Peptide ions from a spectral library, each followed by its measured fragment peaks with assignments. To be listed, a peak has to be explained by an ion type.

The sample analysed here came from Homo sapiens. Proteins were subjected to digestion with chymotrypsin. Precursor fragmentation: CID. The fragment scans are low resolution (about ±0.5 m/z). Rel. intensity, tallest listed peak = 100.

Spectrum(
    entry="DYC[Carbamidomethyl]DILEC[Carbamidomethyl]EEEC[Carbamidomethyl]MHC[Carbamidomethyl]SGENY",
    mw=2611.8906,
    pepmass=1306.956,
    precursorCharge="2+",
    ions=[(667.2, 33, "b5"), (780.4, 39, "b6"), (866.3, 35, "y7"), (909.4, 46, "b7"), (910.4, 31, "b7+i"), (1069.4, 24, "b8"), (1157.4, 56, "y9"), (1159.6, 100, "b18^2"), (1198.4, 27, "b9"), (1249.5, 45, "y19^2"), (1286.3, 45, "y10"), (1415.5, 27, "y11"), (1456.5, 27, "b11"), (1704.5, 38, "y13"), (1833.5, 29, "y14")]
)
Match confidence: near certain, 99%

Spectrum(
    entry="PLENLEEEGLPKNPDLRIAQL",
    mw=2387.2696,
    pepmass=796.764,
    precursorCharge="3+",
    ions=[(340.2, 8, "b3"), (567.4, 12, "b5"), (632.8, 30, "y11^2"), (713.5, 39, "y6"), (717.9, 14, "y13^2"), (732.4, 11, "b13^2"), (781.1, 8, "b14^2"), (782.6, 15, "y14^2"), (847.0, 11, "y15^2"), (911.7, 41, "y16^2"), (925.5, 34, "y8"), (926.6, 19, "y8+i"), (954.5, 7, "b8"), (968.2, 18, "y17^2"), (1011.5, 8, "b9"), (1025.3, 43, "y18^2"), (1039.5, 16, "y9"), (1040.6, 11, "y9+i"), (1065.4, 9, "b19^2"), (1089.8, 100, "y19^2"), (1107.6, 7, "b10-17"), (1124.5, 14, "b10"), (1125.5, 7, "b10+i"), (1146.4, 24, "y20^2"), (1264.7, 12, "y11"), (1265.7, 7, "y11+i")]
)
Match confidence: near certain, 99%

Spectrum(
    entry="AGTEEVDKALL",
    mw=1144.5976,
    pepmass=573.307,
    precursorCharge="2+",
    ions=[(230.1, 4, "b3"), (245.2, 10, "y2"), (341.1, 4, "b4-18"), (359.2, 4, "b4"), (444.2, 3, "y4"), (451.3, 26, "b9^2"), (488.2, 5, "b5"), (498.9, 47, "b10-18^2"), (507.9, 100, "b10^2"), (509.3, 6, "y9^2"), (559.4, 8, "y5"), (564.2, 56, "p-18^2"), (587.2, 5, "b6"), (658.3, 12, "y6"), (702.3, 7, "b7"), (770.4, 5, "y7-17"), (787.4, 8, "y7"), (830.4, 9, "b8"), (883.5, 8, "b9-18"), (901.5, 81, "b9"), (902.5, 17, "b9+i"), (916.4, 18, "y8"), (1014.5, 50, "b10"), (1015.5, 16, "b10+i")]
)
Match confidence: near certain, 99%

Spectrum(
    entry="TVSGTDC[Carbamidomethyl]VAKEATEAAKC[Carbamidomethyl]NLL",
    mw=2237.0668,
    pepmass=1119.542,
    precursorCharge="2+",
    ions=[(647.4, 26, "y5"), (718.4, 21, "y6"), (789.5, 34, "y7"), (790.5, 15, "y7+i"), (802.4, 13, "b8-18"), (839.6, 24, "y15^2"), (873.5, 20, "b9-18"), (874.6, 13, "b9-18+i"), (897.4, 31, "y16^2"), (918.4, 15, "y8"), (997.8, 35, "b19^2"), (1019.7, 100, "y19^2 or y9"), (1054.3, 64, "b20^2"), (1090.6, 29, "y10"), (1148.5, 17, "b11"), (1219.6, 41, "y11"), (1220.6, 29, "y11+i"), (1320.6, 18, "b13"), (1347.7, 15, "y12"), (1418.7, 23, "y13"), (1419.7, 17, "y13+i"), (1449.7, 30, "b14"), (1450.7, 28, "b14+i"), (1520.7, 24, "b15"), (1521.6, 19, "b15+i"), (1591.7, 37, "b16"), (1592.7, 29, "b16+i"), (1719.8, 15, "b17"), (1720.8, 19, "b17+i")]
)
Match confidence: near certain, 99%